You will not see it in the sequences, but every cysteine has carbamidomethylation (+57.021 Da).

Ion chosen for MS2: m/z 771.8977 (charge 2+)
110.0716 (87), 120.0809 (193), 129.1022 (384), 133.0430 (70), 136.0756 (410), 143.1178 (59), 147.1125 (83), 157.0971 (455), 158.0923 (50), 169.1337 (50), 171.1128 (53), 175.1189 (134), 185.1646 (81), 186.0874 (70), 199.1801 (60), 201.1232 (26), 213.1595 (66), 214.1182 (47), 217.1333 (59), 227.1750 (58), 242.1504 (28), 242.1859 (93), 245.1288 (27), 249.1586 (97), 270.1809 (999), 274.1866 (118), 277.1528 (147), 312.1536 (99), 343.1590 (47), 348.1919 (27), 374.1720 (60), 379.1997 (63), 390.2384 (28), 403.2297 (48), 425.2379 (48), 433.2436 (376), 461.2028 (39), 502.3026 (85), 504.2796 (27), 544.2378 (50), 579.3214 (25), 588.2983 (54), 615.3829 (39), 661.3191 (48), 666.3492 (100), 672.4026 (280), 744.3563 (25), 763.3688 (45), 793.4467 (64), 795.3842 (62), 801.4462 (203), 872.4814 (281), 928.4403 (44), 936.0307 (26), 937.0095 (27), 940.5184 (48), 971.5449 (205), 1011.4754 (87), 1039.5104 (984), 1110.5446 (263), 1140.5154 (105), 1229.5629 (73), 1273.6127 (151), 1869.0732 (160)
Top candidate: (+43.01)-LLYAPFESTVTMK
Posterior probability: 90%
Also possible: none close
Modifications: carbamylation on the N-terminus
Formula: C71H111N15O21S
Precursor mass error: +0.6 ppm
Measured neutral mass: 1541.781 Da
Marked peaks: imm F (120.0809), a1 (129.1022), imm Y (136.0756), y1 (147.1125), b1 (157.0971), internal TV (201.1232), internal PF-CO (217.1333), a2 (242.1859), internal PF (245.1288), internal LY-CO (249.1586), b2 (270.1809), internal LY (277.1528), internal LYA (348.1919), internal PFE (374.1720), y3 (379.1997), b3 (433.2436), internal PFES (461.2028), b4 (504.2796), y5 (579.3214), internal PFESTV (661.3191), y6 (666.3492), y7 (795.3842), y9 (1039.5104), y10 (1110.5446), y11 (1273.6127)

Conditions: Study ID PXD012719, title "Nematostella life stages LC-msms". The specimen is from Nematostella vectensis. The digestion used trypsin. The instrument used was Q Exactive. The peak lists were processed by MaxQuant, which moves fragments of known charge to their 1+ m/z.